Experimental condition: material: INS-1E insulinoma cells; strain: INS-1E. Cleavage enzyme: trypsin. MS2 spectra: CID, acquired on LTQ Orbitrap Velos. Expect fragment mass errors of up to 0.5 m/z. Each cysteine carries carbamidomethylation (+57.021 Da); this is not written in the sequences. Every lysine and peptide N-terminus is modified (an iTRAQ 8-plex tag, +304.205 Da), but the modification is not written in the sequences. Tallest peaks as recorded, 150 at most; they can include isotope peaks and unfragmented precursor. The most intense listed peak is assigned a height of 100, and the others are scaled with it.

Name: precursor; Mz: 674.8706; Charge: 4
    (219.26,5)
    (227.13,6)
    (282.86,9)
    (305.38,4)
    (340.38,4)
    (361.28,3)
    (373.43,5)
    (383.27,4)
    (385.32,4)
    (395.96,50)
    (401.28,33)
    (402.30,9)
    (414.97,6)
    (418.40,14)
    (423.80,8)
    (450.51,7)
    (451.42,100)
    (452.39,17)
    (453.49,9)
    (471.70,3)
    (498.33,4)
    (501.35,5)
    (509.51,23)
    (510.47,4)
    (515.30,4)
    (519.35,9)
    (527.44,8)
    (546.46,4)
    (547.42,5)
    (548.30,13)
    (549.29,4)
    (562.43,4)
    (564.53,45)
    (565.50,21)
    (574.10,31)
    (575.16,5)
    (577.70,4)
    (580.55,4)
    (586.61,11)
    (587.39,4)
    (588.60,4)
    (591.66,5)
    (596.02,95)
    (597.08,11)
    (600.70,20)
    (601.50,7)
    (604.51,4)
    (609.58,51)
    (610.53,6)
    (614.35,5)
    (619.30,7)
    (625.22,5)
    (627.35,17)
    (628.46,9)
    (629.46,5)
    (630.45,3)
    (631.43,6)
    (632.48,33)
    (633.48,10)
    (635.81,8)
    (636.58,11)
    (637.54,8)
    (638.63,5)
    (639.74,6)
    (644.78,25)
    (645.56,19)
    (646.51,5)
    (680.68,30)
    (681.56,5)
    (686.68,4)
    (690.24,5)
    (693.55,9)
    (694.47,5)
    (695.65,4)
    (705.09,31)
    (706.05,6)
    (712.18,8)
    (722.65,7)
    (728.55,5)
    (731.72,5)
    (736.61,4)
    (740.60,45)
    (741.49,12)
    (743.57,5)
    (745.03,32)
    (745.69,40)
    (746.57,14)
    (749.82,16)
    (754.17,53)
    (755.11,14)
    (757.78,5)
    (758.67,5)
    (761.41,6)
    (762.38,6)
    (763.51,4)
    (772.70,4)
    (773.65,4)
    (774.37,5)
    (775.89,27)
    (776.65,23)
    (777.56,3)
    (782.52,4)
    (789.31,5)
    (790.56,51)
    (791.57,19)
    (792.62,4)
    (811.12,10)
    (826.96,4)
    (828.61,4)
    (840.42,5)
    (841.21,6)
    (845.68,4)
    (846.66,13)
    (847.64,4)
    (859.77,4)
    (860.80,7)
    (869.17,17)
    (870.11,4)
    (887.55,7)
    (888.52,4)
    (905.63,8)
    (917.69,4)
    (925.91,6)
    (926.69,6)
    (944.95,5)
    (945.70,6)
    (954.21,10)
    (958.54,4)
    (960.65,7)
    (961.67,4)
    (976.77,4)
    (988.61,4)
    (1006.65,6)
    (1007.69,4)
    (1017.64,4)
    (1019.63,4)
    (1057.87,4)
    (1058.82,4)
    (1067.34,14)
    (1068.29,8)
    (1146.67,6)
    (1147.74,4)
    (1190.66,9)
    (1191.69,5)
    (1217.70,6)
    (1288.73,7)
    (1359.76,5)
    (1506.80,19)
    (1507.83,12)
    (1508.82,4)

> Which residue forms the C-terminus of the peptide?
K = lysine.

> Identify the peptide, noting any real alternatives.
LTILTNGEAAAM[+15.9949]PSTDPELK (confidence 0.99)

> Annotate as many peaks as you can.
m/z 451.42: y1+
m/z 564.53: y2+
m/z 282.86: y2++
m/z 693.55: y3+
m/z 790.56: y4+
m/z 395.96: y4++
m/z 905.63: y5+
m/z 1006.65: y6+
m/z 1190.66: y8+
m/z 596.02: y8++
m/z 705.09: y10++
m/z 740.60: y11++
m/z 775.89: y12++
m/z 869.17: y14++
m/z 418.40: b1+
m/z 519.35: b2+
m/z 632.48: b3+
m/z 745.69: b4+
m/z 846.66: b5+
m/z 960.65: b6+
m/z 1017.64: b7+
m/z 509.51: b7++
m/z 1146.67: b8+
m/z 574.10: b8++
m/z 1217.70: b9+
m/z 609.58: b9++
m/z 1288.73: b10+
m/z 644.78: b10++
m/z 1359.76: b11+
m/z 680.68: b11++
m/z 1506.80: b12+
m/z 754.17: b12++
m/z 954.21: b16++
m/z 1067.34: b18++
m/z 745.03: b12-H2O++
m/z 604.51: a3+
m/z 452.39: y1+ isotope
m/z 565.50: y2+ isotope
m/z 633.48: b3+ isotope
m/z 694.47: y3+ isotope
m/z 746.57: b4+ isotope
m/z 791.57: y4+ isotope
m/z 847.64: b5+ isotope
m/z 961.67: b6+ isotope
m/z 1007.69: y6+ isotope
m/z 1147.74: b8+ isotope
m/z 1191.69: y8+ isotope
m/z 1507.83: b12+ isotope

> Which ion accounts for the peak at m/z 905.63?
The m/z 905.63 peak is y5+, meaning the last 5 residues (DPELK), charge 1+.

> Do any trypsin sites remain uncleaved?
There are none.

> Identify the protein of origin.
ATP-dependent RNA helicase (Ddx18, Q5XHY0, Rattus norvegicus), residues 90 to 109.